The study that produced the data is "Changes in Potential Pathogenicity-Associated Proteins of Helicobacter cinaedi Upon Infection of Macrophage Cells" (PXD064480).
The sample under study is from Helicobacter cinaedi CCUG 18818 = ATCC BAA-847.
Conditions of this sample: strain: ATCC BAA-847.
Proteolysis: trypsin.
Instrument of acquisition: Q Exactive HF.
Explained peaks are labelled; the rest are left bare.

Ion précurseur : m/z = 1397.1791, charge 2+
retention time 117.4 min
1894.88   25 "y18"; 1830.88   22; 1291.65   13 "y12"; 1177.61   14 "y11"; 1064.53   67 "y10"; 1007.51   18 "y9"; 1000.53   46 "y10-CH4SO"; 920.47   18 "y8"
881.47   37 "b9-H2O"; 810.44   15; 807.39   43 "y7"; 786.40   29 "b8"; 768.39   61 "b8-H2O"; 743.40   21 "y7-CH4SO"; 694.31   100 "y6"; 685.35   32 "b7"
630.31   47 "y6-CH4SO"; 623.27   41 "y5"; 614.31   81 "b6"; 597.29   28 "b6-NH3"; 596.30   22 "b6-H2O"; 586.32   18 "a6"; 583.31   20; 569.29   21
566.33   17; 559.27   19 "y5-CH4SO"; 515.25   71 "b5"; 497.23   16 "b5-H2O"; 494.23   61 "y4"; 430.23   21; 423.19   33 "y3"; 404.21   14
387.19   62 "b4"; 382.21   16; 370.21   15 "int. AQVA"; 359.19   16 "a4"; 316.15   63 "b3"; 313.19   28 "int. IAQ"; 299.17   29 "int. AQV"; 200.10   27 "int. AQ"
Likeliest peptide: SDIAQVATISANSDENIGSLIAEAM[Oxidation]EK
Estimated confidence: 99%
Modifications: oxidation on M25; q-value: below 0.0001; From protein: Chaperonin GroEL (groEL, A0AAI8QI73); Species: Helicobacter cinaedi; Neutral mass: 2792.344 Da; Order not shown by the fragments: S1-I3, S10-E15, M25-K27